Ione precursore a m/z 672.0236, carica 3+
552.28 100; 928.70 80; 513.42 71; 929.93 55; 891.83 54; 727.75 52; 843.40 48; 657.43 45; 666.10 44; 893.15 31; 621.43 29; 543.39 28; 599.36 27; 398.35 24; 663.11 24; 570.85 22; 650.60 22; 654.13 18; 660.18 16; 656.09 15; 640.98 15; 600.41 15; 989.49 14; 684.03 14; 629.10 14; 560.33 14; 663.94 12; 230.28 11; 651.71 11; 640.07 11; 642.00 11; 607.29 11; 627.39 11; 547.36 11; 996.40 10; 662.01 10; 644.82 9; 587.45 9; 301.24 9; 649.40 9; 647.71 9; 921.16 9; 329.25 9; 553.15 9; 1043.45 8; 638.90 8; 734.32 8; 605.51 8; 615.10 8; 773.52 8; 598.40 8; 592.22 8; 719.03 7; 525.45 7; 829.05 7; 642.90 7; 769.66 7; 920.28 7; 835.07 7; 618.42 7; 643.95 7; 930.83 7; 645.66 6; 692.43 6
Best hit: [+229.1629]-VFATPEDTEVSPNK[+229.1629], carrying a sodium ion in place of a proton (+21.982 Da) at an undetermined site - 90%
Protein match: Basal cell adhesion molecule (Bcam, Q9R069); Species: Mus musculus
Annotated peaks:
| m/z | ion |
|---|---|
| 587.45 | y3+ +PNK[+229.1629] |
| 773.52 | y5+ +VS |
| 513.42 | y7++ +TE[+21.9819] |
| 570.85 | y8++ +D |
| 684.03 | y10++ +PE |
| 734.32 | y11++ +T |
| 843.40 | y13++ +FA |
| 329.25 | b1+ +[+229.1629]-V |
| 547.36 | b3+ +FA |
| 989.49 | b7+ |
| 621.43 | b9++ +TE[+21.9819] |
| 657.43 | y4-NH3+ |
| 662.01 | b10-H2O++ |
| 301.24 | a1+ |
| 666.10 | parent-H2O+++ |

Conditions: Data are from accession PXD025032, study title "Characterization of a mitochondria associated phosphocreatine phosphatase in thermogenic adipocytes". Sample: Mus musculus. Proteins were proteolysed with trypsin. Instrument: Orbitrap Fusion Lumos (fragmentation by CID). Fragments were measured at unit resolution, so match them within 0.5 m/z.